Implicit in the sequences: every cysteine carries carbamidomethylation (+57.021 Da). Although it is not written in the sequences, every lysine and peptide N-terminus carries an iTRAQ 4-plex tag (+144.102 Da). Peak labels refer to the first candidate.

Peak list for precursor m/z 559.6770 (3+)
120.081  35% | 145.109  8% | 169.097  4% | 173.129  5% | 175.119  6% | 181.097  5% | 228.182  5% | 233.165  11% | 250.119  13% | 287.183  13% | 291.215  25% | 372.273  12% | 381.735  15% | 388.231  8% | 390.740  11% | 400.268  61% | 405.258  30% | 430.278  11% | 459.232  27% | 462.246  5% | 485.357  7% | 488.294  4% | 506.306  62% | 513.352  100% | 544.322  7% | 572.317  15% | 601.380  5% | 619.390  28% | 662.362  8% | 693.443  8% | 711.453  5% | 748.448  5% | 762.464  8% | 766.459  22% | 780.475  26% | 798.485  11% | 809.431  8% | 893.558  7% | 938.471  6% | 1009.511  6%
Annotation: 120.081 is Imm-F | 145.109 is whole tag | 287.183 is b2 | 291.215 is y1 | 372.273 is a3 | 388.231 is y2-NH3 | 400.268 is b3 | 405.258 is y2 | 485.357 is a4 | 488.294 is y3-H2O | 506.306 is y3 | 513.352 is b4 | 601.380 is y4-H2O | 619.390 is y4 | 693.443 is b6-H2O | 711.453 is b6 | 748.448 is y5-H2O | 766.459 is y5 | 780.475 is b7-H2O | 798.485 is b7 | 893.558 is b8-H2O
Peptide call: AAILPTSIFLTNK (confident, 99%)
Formula: C73[13C]6H133N17[15N]2O20; Share of listed intensity explained: 73%; Source protein: Protein arginine N-methyltransferase 5 (Prmt5, Q8CIG8); Species: Mus musculus; Observed mass: 1676.009 Da

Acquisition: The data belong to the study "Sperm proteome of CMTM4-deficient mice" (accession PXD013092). Derived from Mus musculus. Proteins were digested with trypsin. For these measurements the instrument was Q Exactive.